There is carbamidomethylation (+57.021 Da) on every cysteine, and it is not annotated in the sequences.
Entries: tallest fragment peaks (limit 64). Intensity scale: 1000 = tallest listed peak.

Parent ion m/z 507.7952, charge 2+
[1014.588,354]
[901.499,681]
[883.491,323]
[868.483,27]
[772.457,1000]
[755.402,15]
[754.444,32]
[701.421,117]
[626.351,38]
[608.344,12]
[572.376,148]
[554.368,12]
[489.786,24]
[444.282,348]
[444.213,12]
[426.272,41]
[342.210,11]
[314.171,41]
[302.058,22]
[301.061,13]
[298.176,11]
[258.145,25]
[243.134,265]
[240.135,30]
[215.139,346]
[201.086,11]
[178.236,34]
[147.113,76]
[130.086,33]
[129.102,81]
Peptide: IEAEKPSLK [confident, 99%]
Formula: C45H79N11O15
Calculated monoisotopic mass: 1013.5757 Da
Precursor mass error: +0.1 ppm
Explained intensity: 96%
Bond coverage: 6 of 8
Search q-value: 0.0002
Precursor neutral mass: 1013.576 Da
Residues whose order the peaks leave open: P6-L8
Peak assignments: 129.102 y1-18, 130.086 y1-17, 147.113 y1, 201.086 int EA, 215.139 a2, 240.135 int EK-18, 243.134 b2, 258.145 int EK, 298.176 int PSL, 314.171 b3, 342.210 y6-18^2, 426.272 y4-18, 444.282 y4, 554.368 y5-18, 572.376 y5, 701.421 y6, 754.444 y7-18, 772.457 y7, 868.483 b8, 883.491 y8-18, 901.499 y8, 1014.588 prec

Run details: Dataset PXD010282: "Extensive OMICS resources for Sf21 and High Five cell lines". Species listed for the study: Spodoptera frugiperda and Trichoplusia ni. Peptides were generated by digestion with trypsin. Note that fragments of known charge are reported as if singly charged.